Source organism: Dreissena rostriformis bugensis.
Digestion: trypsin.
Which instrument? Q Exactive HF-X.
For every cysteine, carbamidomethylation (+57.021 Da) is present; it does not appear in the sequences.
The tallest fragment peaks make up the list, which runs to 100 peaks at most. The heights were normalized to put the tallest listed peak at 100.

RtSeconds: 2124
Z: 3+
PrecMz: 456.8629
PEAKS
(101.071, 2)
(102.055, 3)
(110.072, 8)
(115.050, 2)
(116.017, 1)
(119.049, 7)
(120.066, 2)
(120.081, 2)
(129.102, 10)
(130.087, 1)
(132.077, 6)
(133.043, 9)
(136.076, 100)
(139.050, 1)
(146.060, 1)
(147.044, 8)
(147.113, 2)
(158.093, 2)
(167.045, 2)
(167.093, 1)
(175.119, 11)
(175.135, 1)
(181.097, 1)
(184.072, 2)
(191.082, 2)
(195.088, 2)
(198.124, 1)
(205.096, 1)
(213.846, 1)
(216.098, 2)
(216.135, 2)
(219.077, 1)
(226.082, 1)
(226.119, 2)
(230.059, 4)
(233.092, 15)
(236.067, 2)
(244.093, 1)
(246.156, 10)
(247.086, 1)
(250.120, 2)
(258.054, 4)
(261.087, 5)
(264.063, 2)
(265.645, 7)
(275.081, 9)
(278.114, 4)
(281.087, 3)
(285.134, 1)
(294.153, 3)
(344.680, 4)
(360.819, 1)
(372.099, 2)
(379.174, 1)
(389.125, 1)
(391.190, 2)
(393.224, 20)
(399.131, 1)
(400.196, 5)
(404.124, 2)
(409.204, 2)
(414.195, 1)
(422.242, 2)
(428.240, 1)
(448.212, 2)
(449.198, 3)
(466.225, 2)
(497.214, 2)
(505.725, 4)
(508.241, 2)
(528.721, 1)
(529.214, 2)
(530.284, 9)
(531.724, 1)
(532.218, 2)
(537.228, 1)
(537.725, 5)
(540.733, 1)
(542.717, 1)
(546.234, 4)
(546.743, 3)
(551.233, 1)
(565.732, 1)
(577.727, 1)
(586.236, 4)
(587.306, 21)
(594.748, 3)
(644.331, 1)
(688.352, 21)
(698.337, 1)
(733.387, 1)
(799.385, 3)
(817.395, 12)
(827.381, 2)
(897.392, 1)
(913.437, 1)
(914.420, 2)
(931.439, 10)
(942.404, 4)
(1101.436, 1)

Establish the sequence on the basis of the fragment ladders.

For precursor m/z 456.8629 and charge 3+: neutral mass 1367.567 Da.

From the C-terminus, the y series, with water plus one proton (19.018) as its origin:
y1 175.119: +156.101 = R
y2 246.156: +71.037 = A
y3 393.224: +147.068 = F
y4 530.284: +137.060 = H
y5 587.306: +57.022 = G
y6 688.352: +101.046 = T
y7 817.395: +129.043 = E
y8 931.439: +114.044 = N
Mass difference, last y ion to MH+: 437.14 = residues not identified by this step

Sequence with mass gaps: [437.14 Da]NETGHFAR.

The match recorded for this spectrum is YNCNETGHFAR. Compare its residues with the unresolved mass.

- YNC(cam): calculated 437.137, observed 437.14
The whole peptide comes to 1367.568 Da, against 1367.567 measured.

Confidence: firm
Peak labels: 175.119 = y1+ +R, 246.156 = y2+ +A, 393.224 = y3+ +F, 530.284 = y4+ +H, 265.645 = y4++, 587.306 = y5+ +G, 294.153 = y5++, 688.352 = y6+ +T, 344.680 = y6++, 817.395 = y7+ +E, 409.204 = y7++, 931.439 = y8+ +N, 466.225 = y8++, 546.234 = y9++ +C, 278.114 = b2+ +YN, 158.093 = y1-NH3+, 799.385 = y7-H2O+, 400.196 = y7-H2O++, 914.420 = y8-NH3+, 537.228 = y9-H2O++, 537.725 = y9-NH3++, 594.748 = y10-NH3++, 261.087 = b2-NH3+, 250.120 = a2+, 167.093 = int. GH-CO, 195.088 = int. GH, 216.098 = int. NE-CO, 226.082 = int. NE-H2O, 244.093 = int. NE, 247.086 = int. NC-CO, 275.081 = int. NC, 285.134 = int. HF, 389.125 = int. NCN, 404.124 = int. CNE, 102.055 = Imm-E, 110.072 = Imm-H, 120.081 = Imm-F, 133.043 = Imm-C(cam), 136.076 = Imm-Y